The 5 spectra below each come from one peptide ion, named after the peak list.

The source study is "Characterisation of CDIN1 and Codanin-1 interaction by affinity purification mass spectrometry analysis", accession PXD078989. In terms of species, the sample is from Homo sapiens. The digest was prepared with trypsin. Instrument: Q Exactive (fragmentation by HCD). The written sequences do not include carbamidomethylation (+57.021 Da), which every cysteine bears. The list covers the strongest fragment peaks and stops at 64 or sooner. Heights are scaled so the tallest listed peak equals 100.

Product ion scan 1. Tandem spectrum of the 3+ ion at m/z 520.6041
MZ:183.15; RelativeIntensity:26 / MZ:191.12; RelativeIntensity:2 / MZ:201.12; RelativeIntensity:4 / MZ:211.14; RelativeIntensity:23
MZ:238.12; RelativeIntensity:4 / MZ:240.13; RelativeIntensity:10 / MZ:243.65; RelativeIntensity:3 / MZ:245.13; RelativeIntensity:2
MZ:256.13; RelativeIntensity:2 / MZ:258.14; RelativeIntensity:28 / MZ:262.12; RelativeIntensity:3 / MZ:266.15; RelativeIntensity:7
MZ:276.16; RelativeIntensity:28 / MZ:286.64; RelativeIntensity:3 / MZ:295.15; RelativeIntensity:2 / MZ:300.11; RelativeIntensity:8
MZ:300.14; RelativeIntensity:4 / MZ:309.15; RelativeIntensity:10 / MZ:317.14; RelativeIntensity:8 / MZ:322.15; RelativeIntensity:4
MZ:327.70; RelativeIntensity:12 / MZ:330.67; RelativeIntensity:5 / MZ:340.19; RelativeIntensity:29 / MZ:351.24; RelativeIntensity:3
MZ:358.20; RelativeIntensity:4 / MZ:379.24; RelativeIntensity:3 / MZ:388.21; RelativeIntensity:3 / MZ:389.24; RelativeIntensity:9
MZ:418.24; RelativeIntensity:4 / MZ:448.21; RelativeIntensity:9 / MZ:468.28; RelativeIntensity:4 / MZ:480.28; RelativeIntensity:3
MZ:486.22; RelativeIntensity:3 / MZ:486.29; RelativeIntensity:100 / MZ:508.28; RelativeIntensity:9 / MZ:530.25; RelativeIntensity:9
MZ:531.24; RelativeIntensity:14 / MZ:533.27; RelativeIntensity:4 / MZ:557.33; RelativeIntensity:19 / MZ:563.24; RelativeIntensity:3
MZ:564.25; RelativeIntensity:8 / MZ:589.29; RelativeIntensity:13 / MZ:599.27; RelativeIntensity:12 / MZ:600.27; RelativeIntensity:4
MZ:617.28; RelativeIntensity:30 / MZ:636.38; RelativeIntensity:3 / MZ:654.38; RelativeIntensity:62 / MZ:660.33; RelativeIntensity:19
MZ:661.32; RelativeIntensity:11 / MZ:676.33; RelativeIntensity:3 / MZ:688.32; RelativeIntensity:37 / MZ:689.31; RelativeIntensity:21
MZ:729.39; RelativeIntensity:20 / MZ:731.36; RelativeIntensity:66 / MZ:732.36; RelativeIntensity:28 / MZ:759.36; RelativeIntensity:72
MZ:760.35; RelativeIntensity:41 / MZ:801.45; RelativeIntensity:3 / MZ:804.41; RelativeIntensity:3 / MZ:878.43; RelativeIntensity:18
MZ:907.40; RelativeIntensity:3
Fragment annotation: 276.16 y_2 | 389.24 y_3 | 486.29 y_4 | 243.65 y_4++ | 557.33 y_5 | 654.38 y_6 | 327.70 y_6++ | 801.45 y_7 | 317.14 b_2 | 530.25 b_4 | 617.28 b_5 | 309.15 b_5++ | 688.32 b_6 | 759.36 b_7 | 258.14 y_2-H2O | 468.28 y_4-H2O | 636.38 y_6-H2O | 300.11 b_2-NH3 | 599.27 b_5-H2O | 300.14 b_5-H2O++ | 388.21 a_3 | 589.29 a_5 | 660.33 a_6 | 731.36 a_7 | 183.15 int(PI-CO) | 211.14 int(PI) | 245.13 int(FP) | 266.15 int(PAP) | 340.19 int(PIE) | 379.24 int(PAPI) | 508.28 int(PAPIE)
Call: CRVNSAAFPAPIEK (firm)
Mass error: -1.4 ppm
Matched intensity: 73%

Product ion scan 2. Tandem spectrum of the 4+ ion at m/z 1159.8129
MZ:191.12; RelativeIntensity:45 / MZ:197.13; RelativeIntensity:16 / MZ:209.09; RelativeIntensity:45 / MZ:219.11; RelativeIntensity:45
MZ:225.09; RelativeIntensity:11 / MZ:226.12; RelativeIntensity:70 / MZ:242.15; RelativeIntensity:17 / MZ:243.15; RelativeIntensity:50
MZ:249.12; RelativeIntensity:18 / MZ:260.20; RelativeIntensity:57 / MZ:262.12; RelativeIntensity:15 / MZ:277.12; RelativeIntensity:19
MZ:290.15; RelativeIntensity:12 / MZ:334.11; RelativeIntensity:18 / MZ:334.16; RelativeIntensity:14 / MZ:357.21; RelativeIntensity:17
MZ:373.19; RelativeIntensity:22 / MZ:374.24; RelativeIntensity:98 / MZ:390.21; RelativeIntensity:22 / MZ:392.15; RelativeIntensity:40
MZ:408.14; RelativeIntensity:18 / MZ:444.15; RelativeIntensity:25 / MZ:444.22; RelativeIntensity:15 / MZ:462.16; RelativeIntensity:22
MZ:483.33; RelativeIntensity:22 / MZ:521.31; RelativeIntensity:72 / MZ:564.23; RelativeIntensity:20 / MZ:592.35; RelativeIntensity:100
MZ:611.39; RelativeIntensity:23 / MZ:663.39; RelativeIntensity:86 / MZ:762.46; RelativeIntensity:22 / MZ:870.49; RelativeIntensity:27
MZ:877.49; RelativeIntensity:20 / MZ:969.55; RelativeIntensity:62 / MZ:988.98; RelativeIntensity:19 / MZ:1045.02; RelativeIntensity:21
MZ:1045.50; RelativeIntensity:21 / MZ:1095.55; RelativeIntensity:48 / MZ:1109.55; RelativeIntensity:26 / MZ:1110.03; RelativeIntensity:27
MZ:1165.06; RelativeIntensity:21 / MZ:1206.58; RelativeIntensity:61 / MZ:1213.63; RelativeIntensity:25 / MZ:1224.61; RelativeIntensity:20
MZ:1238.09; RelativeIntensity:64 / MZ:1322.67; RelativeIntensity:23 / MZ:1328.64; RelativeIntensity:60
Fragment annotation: 260.20 y_2 | 374.24 y_3 | 521.31 y_4 | 592.35 y_5 | 663.39 y_6 | 762.46 y_7 | 877.49 y_8 | 1095.55 y_10 | 1322.67 y_12 | 483.33 b_4 | 611.39 b_5 | 870.49 b_7 | 969.55 b_8 | 1213.63 b_10 | 1328.64 b_11 | 1045.02 b_18++ | 1109.55 b_19++ | 1238.09 b_21++ | 357.21 y_3-NH3 | 1206.58 y_11-NH3 | 1165.06 b_20-H2O++ | 191.12 int(AF-CO) | 219.11 int(AF) | 242.15 int(LQ) | 243.15 int(NK) | 249.12 int(FE-CO) | 262.12 int(FN) | 277.12 int(FE) | 290.15 int(AAF) | 334.11 int(SMD) | 390.21 int(FNK) | 392.15 int(FED) | 408.14 int(EDY) | 462.16 int(QSMD)
Call: KLQIQCVVEDDKVGTDM[Oxidation]LEEQITAFEDYVQSMDVAAFNKI (good)
Mass error: +3.3 ppm
Matched intensity: 80%
Protein's organism: Homo sapiens

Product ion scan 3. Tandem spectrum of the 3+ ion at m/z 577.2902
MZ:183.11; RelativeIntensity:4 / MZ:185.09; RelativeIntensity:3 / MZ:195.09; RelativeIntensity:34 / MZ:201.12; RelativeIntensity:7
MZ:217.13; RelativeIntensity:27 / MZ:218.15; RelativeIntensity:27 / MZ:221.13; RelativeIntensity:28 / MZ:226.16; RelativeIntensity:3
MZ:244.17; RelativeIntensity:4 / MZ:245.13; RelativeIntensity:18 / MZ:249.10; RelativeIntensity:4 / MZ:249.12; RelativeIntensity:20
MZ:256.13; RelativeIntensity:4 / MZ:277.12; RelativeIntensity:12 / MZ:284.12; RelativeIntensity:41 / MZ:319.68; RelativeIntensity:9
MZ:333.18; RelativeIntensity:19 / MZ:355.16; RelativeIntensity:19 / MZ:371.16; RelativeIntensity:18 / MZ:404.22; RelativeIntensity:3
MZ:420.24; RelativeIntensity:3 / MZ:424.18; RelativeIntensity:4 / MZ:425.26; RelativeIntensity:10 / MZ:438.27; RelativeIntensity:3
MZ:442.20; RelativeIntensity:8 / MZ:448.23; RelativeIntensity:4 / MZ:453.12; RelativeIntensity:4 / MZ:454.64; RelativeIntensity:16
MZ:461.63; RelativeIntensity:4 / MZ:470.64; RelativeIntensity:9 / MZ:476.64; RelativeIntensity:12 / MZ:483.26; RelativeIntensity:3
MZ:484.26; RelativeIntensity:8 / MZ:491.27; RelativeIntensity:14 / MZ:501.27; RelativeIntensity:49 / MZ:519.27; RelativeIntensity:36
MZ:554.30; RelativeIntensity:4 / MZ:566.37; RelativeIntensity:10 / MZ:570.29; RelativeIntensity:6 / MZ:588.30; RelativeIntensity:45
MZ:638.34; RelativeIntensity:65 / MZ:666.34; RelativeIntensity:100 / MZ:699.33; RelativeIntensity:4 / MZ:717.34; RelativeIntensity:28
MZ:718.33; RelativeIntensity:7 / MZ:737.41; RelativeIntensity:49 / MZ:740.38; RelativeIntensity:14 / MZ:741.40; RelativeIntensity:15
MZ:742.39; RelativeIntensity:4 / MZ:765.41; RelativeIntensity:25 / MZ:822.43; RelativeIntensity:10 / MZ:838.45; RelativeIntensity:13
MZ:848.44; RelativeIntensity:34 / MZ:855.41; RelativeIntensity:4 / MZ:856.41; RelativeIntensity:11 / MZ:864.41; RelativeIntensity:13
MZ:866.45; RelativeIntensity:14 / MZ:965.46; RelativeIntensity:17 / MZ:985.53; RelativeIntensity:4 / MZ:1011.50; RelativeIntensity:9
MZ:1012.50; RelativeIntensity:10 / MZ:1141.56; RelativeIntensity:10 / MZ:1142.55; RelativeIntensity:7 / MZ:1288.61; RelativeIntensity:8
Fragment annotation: 218.15 y_2 | 333.18 y_3 | 404.22 y_4 | 501.27 y_5 | 588.30 y_6 | 717.34 y_7 | 864.41 y_8 | 965.46 y_9 | 448.23 b_4 | 519.27 b_5 | 666.34 b_6 | 765.41 b_7 | 866.45 b_8 | 201.12 y_2-NH3 | 483.26 y_5-H2O | 570.29 y_6-H2O | 848.44 b_8-H2O | 420.24 a_4 | 491.27 a_5 | 638.34 a_6 | 737.41 a_7 | 838.45 a_8 | 185.09 int(SP) | 221.13 int(TF-CO) | 249.12 int(TF) | 256.13 int(SPA) | 277.12 int(FE) | 284.12 int(PAD) | 355.16 int(PADA) | 371.16 int(SPAD)
Call: SRGFAFVTFESPADAK (firm)
Mass error: +0.9 ppm
Matched intensity: 70%
Likely interfering peptide: GHPFFEGVDWEHIR [z=3] - 195.09 b_2 | 425.26 y_3 | 554.30 y_4 | 855.41 y_6 | 1011.50 y_8

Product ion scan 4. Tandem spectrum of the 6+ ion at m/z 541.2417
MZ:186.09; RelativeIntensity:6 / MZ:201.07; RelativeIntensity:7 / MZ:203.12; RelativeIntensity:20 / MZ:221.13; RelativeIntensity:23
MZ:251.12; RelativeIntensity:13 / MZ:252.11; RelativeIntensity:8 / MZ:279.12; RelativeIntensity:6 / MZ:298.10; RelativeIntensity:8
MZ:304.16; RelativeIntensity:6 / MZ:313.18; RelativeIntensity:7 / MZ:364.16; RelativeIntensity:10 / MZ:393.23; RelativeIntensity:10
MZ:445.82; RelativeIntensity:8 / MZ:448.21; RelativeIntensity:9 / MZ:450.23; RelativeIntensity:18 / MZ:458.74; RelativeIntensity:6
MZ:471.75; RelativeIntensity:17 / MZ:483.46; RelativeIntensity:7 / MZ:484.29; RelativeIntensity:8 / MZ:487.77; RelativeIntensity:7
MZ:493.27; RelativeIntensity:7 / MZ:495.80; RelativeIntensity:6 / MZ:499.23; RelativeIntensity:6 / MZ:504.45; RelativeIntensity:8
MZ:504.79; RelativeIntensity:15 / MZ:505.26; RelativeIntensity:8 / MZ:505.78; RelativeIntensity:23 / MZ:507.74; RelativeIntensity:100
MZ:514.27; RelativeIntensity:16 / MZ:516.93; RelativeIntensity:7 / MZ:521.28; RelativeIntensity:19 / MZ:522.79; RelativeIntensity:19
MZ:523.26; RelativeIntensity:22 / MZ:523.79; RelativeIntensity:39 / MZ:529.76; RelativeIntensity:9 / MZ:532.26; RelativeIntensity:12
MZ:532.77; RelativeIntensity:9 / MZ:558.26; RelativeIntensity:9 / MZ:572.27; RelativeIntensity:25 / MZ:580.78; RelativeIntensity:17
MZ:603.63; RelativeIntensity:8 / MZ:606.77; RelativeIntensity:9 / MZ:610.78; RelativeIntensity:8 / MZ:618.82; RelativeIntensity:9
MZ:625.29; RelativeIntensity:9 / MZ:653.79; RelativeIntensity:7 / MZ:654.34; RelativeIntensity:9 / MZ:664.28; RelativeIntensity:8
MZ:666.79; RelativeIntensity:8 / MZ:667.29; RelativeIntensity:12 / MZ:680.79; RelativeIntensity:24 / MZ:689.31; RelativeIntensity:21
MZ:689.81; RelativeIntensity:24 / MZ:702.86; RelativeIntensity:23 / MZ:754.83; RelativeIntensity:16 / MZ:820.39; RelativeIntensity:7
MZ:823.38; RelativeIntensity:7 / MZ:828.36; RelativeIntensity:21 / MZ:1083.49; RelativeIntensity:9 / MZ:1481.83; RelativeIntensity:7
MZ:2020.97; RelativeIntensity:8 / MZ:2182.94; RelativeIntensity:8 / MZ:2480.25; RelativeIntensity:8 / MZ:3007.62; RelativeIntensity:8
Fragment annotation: 364.16 y_3 | 820.39 y_6 | 653.79 y_10++ | 689.31 y_11++ | 754.83 y_12++ | 828.36 y_13++ | 450.23 b_7++ | 507.74 b_8++ | 572.27 b_9++ | 680.79 b_11++ | 499.23 b_8-NH3++ | 689.81 y_11++ isotope
Call: LRRECPSDECGAGVFMASHFDRHYCGK (good)
Mass error: +0.1 ppm
Matched intensity: 32%
Protein's organism: Homo sapiens

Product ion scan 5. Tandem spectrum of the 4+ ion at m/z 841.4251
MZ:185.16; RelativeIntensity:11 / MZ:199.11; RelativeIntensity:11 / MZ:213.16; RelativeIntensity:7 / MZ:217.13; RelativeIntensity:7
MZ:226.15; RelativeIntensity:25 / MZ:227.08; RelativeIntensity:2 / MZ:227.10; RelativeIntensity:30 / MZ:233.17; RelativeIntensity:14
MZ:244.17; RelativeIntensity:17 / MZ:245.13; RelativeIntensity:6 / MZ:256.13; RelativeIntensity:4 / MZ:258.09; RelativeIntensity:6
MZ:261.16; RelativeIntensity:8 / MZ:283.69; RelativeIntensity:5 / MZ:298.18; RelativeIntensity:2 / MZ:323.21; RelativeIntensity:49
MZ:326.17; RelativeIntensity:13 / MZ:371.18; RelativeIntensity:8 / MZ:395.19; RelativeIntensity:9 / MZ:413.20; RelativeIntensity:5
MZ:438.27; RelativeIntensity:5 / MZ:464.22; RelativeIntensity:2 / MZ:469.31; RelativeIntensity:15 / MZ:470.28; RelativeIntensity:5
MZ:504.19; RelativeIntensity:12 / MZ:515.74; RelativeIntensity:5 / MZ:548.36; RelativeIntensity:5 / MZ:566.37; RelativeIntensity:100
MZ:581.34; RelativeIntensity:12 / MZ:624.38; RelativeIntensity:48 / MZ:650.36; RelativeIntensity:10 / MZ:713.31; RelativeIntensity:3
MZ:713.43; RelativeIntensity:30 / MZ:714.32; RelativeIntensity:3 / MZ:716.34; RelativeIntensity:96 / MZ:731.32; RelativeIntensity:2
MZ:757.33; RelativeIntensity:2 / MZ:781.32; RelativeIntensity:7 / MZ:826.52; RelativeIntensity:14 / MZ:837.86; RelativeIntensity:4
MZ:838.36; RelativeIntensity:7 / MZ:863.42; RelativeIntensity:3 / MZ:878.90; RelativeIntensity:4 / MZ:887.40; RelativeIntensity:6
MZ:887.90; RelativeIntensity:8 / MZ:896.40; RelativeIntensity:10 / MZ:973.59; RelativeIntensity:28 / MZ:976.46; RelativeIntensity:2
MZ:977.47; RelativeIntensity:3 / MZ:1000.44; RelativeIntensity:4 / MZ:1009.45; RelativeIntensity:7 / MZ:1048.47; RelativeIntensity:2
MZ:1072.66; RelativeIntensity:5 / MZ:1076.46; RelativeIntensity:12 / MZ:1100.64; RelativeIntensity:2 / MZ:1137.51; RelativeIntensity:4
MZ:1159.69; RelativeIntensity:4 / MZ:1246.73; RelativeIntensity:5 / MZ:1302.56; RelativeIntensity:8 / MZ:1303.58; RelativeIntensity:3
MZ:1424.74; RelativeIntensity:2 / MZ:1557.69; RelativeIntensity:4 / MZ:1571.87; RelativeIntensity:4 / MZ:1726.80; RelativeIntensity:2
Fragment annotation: 244.17 y_2 | 469.31 y_4 | 566.37 y_5 | 283.69 y_5++ | 713.43 y_6 | 826.52 y_7 | 973.59 y_8 | 1072.66 y_9 | 1159.69 y_10 | 258.09 b_2 | 226.15 y_2-H2O | 323.21 int(PPK) | 326.17 int(VPE) | 470.28 int(FPPK)
Call: CPTCPTCHK[Acetyl]CPVPELLGGPSVFIFPPKPK (good)
Mass error: +6.8 ppm
Matched intensity: 42%